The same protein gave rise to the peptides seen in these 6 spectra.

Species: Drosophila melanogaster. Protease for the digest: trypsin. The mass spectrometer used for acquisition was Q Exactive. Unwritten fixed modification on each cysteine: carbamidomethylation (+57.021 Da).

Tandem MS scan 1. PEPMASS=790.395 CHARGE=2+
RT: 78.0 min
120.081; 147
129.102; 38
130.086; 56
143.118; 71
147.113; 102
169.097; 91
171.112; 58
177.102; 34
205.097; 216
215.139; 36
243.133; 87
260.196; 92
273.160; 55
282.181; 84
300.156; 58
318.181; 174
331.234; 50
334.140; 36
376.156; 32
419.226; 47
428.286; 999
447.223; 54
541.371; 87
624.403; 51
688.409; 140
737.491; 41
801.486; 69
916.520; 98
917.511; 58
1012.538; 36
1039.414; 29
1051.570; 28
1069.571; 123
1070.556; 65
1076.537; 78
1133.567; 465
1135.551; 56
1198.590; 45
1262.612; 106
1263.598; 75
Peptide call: FGLEGCDIM[Oxidation]IPAIK
Confidence in the match: 0.99
What each peak is: y4 (428.286), y10 (1133.567), b2 (205.097), b3 (318.181), Imm-F (120.081), y6 (688.409), y10-CH4SO (1069.571), y11 (1262.612), y1 (147.113), y8 (916.520), y2 (260.196), int(PA) (169.097), int(LE) (243.133), y5 (541.371), int(IPA) (282.181), y9 (1076.537), int(GL-CO) (143.118), y7 (801.486), int(GL) (171.112), int(GLE) (300.156), y1-NH3 (130.086), b4 (447.223), y6-CH4SO (624.403), y3 (331.234), a4 (419.226), y7-CH4SO (737.491), y1-H2O (129.102), int(LE-CO) (215.139), a2 (177.102), int(DIM[Oxidation]) (376.156), b9 (1039.414)

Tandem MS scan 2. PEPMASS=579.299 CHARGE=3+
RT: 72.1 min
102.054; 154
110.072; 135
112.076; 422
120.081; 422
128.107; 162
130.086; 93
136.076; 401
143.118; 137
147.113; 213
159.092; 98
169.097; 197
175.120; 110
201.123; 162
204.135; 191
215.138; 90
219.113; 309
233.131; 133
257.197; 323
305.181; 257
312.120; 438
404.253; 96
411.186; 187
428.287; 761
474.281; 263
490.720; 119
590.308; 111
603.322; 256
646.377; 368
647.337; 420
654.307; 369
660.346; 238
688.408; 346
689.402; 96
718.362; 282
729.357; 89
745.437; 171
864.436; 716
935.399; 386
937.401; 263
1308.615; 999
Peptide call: RFGLEGCDIM[Oxidation]IPAIK
Confidence in the match: 0.99
What each peak is: b11 (1308.615), y4 (428.287), Imm-F (120.081), b8 (935.399), y6 (688.408), b4 (474.281), b5 (603.322), b6 (660.346), y1 (147.113), Imm-E (102.054), y1-NH3 (130.086)

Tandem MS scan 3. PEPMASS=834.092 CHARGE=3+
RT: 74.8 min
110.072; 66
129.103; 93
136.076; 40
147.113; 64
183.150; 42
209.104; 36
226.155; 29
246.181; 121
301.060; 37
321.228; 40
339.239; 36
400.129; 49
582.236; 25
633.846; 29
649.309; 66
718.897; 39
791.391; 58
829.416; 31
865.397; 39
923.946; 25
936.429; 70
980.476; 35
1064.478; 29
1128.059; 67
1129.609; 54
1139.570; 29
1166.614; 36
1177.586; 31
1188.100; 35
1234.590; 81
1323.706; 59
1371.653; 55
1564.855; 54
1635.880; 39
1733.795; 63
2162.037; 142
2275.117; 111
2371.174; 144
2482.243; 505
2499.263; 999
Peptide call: KPISDILSQFHGLQATDSGSGDVK
Confidence in the match: 0.99
What each peak is: y21 (2162.037), y2 (246.181), y22 (2275.117), y1-H2O (129.103), y13 (1234.590), y10 (936.429), b22^2 (1128.059), Imm-H (110.072), y7 (649.309), y1 (147.113), y17 (1733.795), b12 (1323.706), y23^3 (791.391), y14 (1371.653), b10 (1129.609), b14 (1564.855), b3-H2O (321.228), b13^2 (718.897), b15 (1635.880), y9 (865.397), b3 (339.239), y19^2 (980.476), y12 (1177.586), b11^2 (633.846), y11 (1064.478), b2 (226.155), y18^2 (923.946)

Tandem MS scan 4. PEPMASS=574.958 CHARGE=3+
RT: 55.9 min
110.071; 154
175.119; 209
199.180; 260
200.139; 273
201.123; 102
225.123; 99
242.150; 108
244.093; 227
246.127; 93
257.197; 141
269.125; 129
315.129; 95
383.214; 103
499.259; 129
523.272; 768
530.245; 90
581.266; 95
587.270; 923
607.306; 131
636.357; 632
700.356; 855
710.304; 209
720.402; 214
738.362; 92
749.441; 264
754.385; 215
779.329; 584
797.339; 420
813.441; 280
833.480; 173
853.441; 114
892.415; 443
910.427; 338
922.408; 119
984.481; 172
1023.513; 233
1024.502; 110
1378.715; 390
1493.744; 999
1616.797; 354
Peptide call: ATDHGVESILIGM[Oxidation]AHR
Confidence in the match: 0.99
What each peak is: y5 (587.270), y6 (700.356), y5-CH4SO (523.272), y6-CH4SO (636.357), b8-H2O (779.329), b9-H2O (892.415), b8 (797.339), b9 (910.427), y7 (813.441), y7-CH4SO (749.441), b10 (1023.513), y1 (175.119), b7 (710.304), Imm-H (110.071), y3 (383.214), int(SI) (201.123), b6 (581.266), y4 (530.245)

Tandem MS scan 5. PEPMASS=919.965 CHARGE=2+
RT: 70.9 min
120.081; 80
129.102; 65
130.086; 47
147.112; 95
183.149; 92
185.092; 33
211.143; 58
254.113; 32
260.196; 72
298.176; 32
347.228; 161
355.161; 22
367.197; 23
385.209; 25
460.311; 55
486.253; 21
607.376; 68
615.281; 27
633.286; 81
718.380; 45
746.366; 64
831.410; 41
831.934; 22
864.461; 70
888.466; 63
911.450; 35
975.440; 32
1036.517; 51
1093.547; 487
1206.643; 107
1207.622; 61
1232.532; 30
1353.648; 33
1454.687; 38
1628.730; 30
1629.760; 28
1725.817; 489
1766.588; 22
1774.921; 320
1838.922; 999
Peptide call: LPSSTM[Oxidation]IGGDQEFLSLK
Confidence in the match: 0.99
What each peak is: precursor (1838.922), y16 (1725.817), y10 (1093.547), y3 (347.228), y11 (1206.643), y1 (147.112), a2 (183.149), b6 (633.286), Imm-F (120.081), y2 (260.196), y7 (864.461), y5 (607.376), y1-H2O (129.102), b7 (746.366), b2 (211.143), y4 (460.311), y9 (1036.517), y1-NH3 (130.086), a7 (718.380), y13 (1454.687), precursor-NH3^2 (911.450), int(PS) (185.092), y12 (1353.648), b3 (298.176), b10 (975.440), b12 (1232.532), b6-H2O (615.281), b4 (385.209), b4-H2O (367.197), b5 (486.253)

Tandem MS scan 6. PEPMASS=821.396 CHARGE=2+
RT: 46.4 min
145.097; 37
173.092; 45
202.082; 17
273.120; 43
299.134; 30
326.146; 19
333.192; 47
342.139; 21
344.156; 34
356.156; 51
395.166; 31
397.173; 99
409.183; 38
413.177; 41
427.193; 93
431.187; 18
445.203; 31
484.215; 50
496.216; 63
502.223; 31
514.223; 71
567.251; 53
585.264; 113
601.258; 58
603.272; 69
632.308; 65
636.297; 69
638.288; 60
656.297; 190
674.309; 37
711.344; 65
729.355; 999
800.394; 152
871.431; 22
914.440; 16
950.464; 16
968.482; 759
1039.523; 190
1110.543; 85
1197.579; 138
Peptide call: TASGGASAAPAAPPSDWK
Confidence in the match: 0.99
What each peak is: y6 (729.355), y9 (968.482), b9-H2O (656.297), y10 (1039.523), y7 (800.394), y12 (1197.579), b8-H2O (585.264), int(PPSD) (397.173), b6-H2O (427.193), y11 (1110.543), b7-H2O (514.223), b8 (603.272), y5 (632.308), y6-H2O (711.344), b5-H2O (356.156), y2 (333.192), b2 (173.092), int(ASGG) (273.120), b9 (674.309), a2 (145.097), b6 (445.203), b4-H2O (299.134), y8 (871.431), y3-NH3 (431.187), int(SGG) (202.082), y9-H2O (950.464)

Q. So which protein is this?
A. 2-oxoglutarate dehydrogenase, mitochondrial (Ogdh2, Q95T35).

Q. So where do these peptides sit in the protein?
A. TASGGASAAPAAPPSDWK (121-138), LPSSTMIGGDQEFLSLK (206-222), RFGLEGCDIMIPAIK (295-309), FGLEGCDIMIPAIK (296-309), ATDHGVESILIGMAHR (315-330), KPISDILSQFHGLQATDSGSGDVK (342-365).

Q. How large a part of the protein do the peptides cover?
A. Together they cover 90 out of 1282 residues (7%).